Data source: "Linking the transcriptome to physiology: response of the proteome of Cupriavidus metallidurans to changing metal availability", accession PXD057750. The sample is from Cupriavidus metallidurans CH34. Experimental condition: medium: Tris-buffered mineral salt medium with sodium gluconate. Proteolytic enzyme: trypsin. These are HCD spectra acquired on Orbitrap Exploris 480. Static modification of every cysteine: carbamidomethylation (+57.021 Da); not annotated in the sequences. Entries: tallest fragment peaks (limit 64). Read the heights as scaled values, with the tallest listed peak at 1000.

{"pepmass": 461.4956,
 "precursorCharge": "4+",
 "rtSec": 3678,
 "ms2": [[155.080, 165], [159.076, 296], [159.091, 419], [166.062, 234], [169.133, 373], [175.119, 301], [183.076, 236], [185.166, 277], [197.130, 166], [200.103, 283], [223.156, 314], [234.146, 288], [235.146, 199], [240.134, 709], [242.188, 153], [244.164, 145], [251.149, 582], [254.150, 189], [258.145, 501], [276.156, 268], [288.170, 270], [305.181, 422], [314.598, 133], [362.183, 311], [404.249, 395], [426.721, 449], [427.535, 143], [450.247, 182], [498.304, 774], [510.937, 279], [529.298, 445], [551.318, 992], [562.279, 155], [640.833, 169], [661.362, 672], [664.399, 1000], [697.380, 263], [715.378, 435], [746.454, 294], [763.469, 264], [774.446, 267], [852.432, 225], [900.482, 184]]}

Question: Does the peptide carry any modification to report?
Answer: None to report.

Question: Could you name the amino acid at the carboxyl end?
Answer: It is lysine (K).

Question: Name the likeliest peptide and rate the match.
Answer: AQLHLTNAAAHWGPVEK (99%)

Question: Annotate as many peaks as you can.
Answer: imm W 159.09, b2-17 183.08, b2 200.10, internal GPV 254.15, y2-18 258.15, y2 276.16, y7^2 426.72, b4 450.25, y14^3 510.94, y5 529.30, y6 715.38, y7 852.43

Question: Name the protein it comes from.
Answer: Ribosomal RNA small subunit methyltransferase G (rsmG, Q1LHJ9), residues 135 to 151.

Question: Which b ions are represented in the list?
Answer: b2 and b4.

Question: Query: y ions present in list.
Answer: y2, y5, y6, y7 and y14.